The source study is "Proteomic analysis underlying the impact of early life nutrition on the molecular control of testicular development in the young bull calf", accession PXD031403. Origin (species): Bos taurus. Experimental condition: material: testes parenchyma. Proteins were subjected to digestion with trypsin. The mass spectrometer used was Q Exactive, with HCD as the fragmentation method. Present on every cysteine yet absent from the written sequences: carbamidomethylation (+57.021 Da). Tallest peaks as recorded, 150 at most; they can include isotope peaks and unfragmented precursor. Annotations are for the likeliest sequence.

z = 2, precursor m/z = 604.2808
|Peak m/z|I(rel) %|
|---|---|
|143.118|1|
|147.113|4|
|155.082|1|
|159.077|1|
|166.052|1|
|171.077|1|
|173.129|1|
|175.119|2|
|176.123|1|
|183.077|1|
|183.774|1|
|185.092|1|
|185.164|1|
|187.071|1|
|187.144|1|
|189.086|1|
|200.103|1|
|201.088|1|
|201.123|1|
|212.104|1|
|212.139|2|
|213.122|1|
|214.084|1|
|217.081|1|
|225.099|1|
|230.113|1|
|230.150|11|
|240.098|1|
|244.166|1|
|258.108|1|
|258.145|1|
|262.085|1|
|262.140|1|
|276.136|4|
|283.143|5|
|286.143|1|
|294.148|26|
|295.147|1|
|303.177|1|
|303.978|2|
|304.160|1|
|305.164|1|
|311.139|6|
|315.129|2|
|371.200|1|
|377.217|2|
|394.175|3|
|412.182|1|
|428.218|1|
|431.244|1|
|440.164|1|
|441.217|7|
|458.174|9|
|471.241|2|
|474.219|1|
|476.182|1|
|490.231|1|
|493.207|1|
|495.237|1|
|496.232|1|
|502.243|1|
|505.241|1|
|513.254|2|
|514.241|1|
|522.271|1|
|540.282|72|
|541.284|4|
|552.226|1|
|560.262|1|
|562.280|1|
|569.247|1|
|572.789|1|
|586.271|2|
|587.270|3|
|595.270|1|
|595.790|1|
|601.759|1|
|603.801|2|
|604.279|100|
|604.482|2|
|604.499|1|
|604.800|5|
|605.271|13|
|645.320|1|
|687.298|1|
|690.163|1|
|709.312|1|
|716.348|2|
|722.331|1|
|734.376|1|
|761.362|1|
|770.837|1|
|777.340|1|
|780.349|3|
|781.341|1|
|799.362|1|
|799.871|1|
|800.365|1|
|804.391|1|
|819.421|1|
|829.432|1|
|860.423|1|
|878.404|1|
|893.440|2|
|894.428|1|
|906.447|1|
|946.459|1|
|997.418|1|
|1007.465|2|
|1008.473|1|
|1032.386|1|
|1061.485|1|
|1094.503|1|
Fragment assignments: 175.12 -> y1 | 303.18 -> y2 | 709.31 -> y5 | 780.35 -> y6 | 893.44 -> y7 | 187.07 -> b2 | 315.13 -> b3 | 428.22 -> b4 | 560.26 -> y4-H2O | 716.35 -> y6-CH4SO | 829.43 -> y7-CH4SO | 159.08 -> a2 | 595.27 -> p-H2O^2 | 604.28 -> p^2 | 176.12 -> y1 13C
Suggested sequence: DAQIAMM[Oxidation]QQR
Certainty: toss-up, 50%
Other contenders: DAQIAM[Oxidation]MQQR - toss-up, 40%